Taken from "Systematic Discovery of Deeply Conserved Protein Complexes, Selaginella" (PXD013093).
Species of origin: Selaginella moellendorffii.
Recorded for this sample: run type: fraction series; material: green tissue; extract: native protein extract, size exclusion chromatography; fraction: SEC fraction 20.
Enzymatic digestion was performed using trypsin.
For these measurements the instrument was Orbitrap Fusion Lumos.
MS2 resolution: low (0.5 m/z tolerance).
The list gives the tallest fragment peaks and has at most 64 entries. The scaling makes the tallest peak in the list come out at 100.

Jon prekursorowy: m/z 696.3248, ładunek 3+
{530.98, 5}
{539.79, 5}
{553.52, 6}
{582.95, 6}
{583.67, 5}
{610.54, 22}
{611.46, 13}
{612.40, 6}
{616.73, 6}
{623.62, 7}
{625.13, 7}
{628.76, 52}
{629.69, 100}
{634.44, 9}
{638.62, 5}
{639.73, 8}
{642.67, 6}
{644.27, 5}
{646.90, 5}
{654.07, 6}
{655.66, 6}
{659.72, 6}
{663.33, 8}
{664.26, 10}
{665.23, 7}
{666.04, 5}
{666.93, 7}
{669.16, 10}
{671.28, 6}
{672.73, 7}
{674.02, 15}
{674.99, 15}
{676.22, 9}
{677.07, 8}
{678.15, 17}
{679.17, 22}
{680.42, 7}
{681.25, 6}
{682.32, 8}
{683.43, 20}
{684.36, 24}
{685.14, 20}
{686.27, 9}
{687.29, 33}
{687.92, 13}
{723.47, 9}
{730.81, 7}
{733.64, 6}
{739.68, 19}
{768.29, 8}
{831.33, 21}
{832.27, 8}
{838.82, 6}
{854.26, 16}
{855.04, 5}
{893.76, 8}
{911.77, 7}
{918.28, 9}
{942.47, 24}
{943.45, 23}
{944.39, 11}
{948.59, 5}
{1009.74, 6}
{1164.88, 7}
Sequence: KHDPTQADGQGNDLGSQYR
P(correct): 0.50
Could also be: KHDPTQADGQGNDIGSQYR, probability 0.50
Mass alone cannot separate the I and L versions.
Observed mass: 2085.953 Da
Peaks accounted for for the leading candidate:
  610.54 y(5)
  723.47 y(6)
  854.26 y(16)++
  539.79 b(10)++
  739.68 b(14)++
  674.02 b(13)-H2O++